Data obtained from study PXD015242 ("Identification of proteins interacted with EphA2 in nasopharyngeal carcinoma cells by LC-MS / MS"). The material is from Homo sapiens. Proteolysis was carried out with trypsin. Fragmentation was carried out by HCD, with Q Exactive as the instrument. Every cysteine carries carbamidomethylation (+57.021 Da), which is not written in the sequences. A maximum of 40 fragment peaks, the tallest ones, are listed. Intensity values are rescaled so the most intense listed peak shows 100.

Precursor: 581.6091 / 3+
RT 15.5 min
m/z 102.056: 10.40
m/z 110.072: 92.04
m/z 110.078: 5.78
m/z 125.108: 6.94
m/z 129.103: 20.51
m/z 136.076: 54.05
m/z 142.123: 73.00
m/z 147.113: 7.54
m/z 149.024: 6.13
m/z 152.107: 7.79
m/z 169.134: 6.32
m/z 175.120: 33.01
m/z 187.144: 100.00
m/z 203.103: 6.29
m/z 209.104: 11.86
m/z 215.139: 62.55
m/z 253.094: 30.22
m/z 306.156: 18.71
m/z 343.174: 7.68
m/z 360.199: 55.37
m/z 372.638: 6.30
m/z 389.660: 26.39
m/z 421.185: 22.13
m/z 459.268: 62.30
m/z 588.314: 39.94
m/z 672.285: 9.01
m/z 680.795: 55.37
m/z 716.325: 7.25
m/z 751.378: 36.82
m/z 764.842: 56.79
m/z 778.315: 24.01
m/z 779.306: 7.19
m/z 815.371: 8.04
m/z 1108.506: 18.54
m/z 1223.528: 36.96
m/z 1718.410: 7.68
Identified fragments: 175.120 = y1 +R; 360.199 = y3 +GQ; 459.268 = y4 +V; 588.314 = y5 +E; 751.378 = y6 +Y; 1108.506 = y9 +QND; 1223.528 = y10 +D; 680.795 = y11(2+) +H; 716.325 = y12(2+) +A; 764.842 = y13(2+) +P; 815.371 = y14(2+) +T; 215.139 = b2 +IT; 343.174 = y3-17; 672.285 = y11-17(2+); 187.144 = a2; 209.104 = AH internal; 253.094 = HD internal; 306.156 = PAH internal; 421.185 = PAHD internal; 102.056 = imm. E; 110.072 = imm. H; 136.076 = imm. Y
First choice: ITPAHDQNDYEVGQR
Est. probability: 0.99
Other possibilities: n/a
Chemical formula: C73H111N23O27
Theoretical neutral mass: 1741.8020 Da
Precursor error: +2.0 ppm
Explained intensity: 80%
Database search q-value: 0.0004
From protein: Valine--tRNA ligase (VARS1, P26640)
Protein positions: 592-606
Organism: Homo sapiens
Observed mass: 1741.805 Da